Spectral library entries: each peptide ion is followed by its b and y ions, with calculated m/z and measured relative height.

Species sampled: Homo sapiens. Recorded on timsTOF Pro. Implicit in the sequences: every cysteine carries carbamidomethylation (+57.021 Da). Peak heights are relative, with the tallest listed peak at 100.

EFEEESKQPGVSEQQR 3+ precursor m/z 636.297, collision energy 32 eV
- 900.453, 100 = y8
- 324.159, 88 = y5^2+
- 622.323, 66 = y11^2+
- 581.257, 54 = b10^2+
- 1007.432, 49 = b8
- 647.311, 47 = y5
- 803.401, 46 = y7
- 746.379, 44 = y6
- 815.887, 44 = y14^2+
- 686.844, 41 = y12^2+
- 1028.512, 34 = y9
- 560.279, 33 = y4
- 277.118, 30 = b2
- 450.730, 21 = y8^2+
- 431.236, 20 = y3

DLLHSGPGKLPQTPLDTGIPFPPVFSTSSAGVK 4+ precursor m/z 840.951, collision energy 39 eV
- 914.484, 100 = b18^2+
- 540.290, 89 = y11^2+
- 479.261, 80 = b4
- 588.817, 66 = y12^2+
- 971.026, 48 = b19^2+
- 1019.552, 47 = b20^2+
- 835.449, 45 = b16^2+
- 1176.626, 44 = y12
- 710.877, 38 = y14^2+
- 303.203, 36 = y3
- 566.293, 31 = b5
- 1079.573, 29 = y11
- 960.509, 28 = y19^2+
- 1018.568, 27 = b10
- 736.384, 26 = y8
- 1093.086, 26 = b21^2+
- 982.520, 25 = y10
- 883.452, 23 = y9
- 905.484, 23 = b9
- 767.419, 21 = y15^2+
- 1243.679, 12 = b12
- 1323.694, 6 = y13
- 548.304, 5 = y6
- 623.315, 5 = b6

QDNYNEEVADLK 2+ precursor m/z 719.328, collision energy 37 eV
- 260.197, 100 = y2
- 244.093, 91 = b2
- 358.136, 65 = b3
- 545.329, 58 = y5
- 803.415, 58 = y7
- 446.261, 58 = y4
- 674.372, 58 = y6
- 1194.564, 50 = y10
- 521.199, 45 = b4
- 917.457, 34 = y8
- 375.224, 33 = y3
- 1309.591, 27 = y11
- 1080.521, 9 = y9

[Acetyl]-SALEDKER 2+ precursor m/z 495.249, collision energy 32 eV
- 432.257, 100 = y3
- 443.214, 53 = b4
- 547.283, 37 = y4
- 676.326, 35 = y5
- 789.410, 35 = y6
- 304.162, 30 = y2

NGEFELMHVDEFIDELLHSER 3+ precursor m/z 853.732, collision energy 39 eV
- 935.444, 100 = y15^2+
- 903.388, 90 = b15^2+
- 641.337, 75 = y5
- 724.811, 75 = b12^2+
- 391.194, 74 = y3
- 528.253, 70 = y4
- 991.986, 64 = y16^2+
- 1056.507, 60 = y17^2+
- 1130.041, 60 = y18^2+
- 1301.547, 55 = b11
- 651.277, 55 = b11^2+
- 1223.073, 53 = y20^2+
- 1194.562, 52 = y19^2+
- 998.490, 44 = y8
- 577.225, 41 = b5

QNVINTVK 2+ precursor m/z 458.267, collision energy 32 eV
- 347.229, 100 = y3
- 569.304, 83 = b5
- 246.181, 72 = y2
- 673.424, 66 = y6
- 574.356, 58 = y5
- 461.272, 33 = y4

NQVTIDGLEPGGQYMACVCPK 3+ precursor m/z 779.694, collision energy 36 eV
- 891.386, 100 = y16^2+
- 1124.558, 97 = b11
- 998.452, 95 = y18^2+
- 805.362, 94 = y14^2+
- 947.928, 85 = y17^2+
- 443.225, 80 = b4
- 556.309, 45 = b5
- 342.177, 25 = b3

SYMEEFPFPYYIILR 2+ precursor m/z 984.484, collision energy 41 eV
- 787.297, 100 = b6
- 937.551, 80 = y7
- 511.186, 67 = b4
- 514.371, 65 = y4
- 1181.672, 60 = y9
- 640.228, 55 = b5
- 1586.825, 42 = y12
- 1084.619, 34 = y8
- 840.498, 31 = y6
- 884.349, 30 = b7
- 1328.740, 22 = y10
- 1457.783, 10 = y11

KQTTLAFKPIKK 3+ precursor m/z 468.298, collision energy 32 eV
- 572.340, 100 = b5
- 643.377, 92 = b6
- 275.208, 91 = y2
- 388.292, 91 = y3
- 613.440, 82 = y5
- 459.256, 67 = b4
- 485.345, 44 = y4
- 760.508, 37 = y6
- 831.545, 33 = y7

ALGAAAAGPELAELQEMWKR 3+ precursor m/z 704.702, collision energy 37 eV
- 242.150, 100 = b3
- 489.293, 56 = y3
- 900.459, 52 = y16^2+
- 990.519, 45 = y7
- 652.345, 42 = y10^2+
- 829.422, 41 = y14^2+
- 877.435, 41 = y6
- 793.903, 41 = y13^2+
- 1190.599, 35 = y9
- 964.488, 34 = y18^2+
- 1119.562, 32 = y8
- 864.941, 32 = y15^2+
- 620.334, 26 = y4
- 384.224, 26 = b5
- 749.376, 19 = y5